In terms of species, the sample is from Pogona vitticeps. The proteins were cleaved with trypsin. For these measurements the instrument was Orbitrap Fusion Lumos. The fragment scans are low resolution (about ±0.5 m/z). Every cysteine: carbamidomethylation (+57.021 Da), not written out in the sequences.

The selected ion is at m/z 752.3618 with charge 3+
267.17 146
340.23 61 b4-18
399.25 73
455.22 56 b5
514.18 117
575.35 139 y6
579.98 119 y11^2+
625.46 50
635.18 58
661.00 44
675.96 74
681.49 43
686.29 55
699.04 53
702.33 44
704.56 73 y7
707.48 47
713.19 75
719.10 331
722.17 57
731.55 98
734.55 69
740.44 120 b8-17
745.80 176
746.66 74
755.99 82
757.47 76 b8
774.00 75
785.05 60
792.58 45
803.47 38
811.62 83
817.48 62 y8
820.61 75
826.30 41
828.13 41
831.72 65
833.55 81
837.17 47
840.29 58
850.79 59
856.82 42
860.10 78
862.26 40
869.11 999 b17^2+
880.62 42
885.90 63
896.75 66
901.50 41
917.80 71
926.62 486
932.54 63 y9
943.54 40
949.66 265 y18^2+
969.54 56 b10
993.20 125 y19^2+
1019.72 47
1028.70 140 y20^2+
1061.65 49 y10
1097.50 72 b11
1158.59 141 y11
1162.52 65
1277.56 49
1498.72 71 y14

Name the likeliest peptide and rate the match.
AKASPACAPDQPEDLEGSRGAK (firm)